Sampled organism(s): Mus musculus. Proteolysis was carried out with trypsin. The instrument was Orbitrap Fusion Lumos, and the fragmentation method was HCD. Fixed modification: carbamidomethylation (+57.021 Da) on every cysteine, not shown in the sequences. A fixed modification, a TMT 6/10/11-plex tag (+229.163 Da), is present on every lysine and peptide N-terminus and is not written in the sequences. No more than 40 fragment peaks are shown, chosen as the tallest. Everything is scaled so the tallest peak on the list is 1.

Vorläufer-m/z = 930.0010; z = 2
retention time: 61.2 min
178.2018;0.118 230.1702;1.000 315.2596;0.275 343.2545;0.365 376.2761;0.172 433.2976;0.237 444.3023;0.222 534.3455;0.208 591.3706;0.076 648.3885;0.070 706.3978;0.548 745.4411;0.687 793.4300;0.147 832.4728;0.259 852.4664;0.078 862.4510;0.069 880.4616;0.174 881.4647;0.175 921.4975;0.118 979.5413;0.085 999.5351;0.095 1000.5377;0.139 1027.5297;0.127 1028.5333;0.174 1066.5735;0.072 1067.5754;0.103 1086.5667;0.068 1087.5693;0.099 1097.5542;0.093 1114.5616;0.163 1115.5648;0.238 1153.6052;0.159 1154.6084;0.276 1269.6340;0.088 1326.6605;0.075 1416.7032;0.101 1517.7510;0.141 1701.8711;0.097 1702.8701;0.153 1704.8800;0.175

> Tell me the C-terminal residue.
Lysine (K).

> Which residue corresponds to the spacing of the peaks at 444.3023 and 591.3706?
The spacing comes out at 147.0683. That corresponds to phenylalanine (F), residue mass 147.0684.

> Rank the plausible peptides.
LTFDSSFSPNTGK
Confidence in the match: 0.99

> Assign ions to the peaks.
376.2761 y1
433.2976 y2
534.3455 y3
648.3885 y4
745.4411 y5
832.4728 y6
979.5413 y7
1066.5735 y8
1153.6052 y9
343.2545 b1
444.3023 b2
591.3706 b3
706.3978 b4
793.4300 b5
880.4616 b6
1027.5297 b7
1114.5616 b8
862.4510 b6-18
315.2596 a1
852.4664 a6
999.5351 a7
1086.5667 a8
230.1702 cleaved tag
881.4647 b6 iso1

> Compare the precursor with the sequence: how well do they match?
Theory gives m/z 930.0012; the error is then -0.2 ppm.

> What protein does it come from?
Non-selective voltage-gated ion channel VDAC1 (Vdac1, Q60932), residues 110 to 122.

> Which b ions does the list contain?
b1, b2, b3, b4, b5, b6, b7 and b8.

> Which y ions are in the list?
y1, y2, y3, y4, y5, y6, y7, y8 and y9.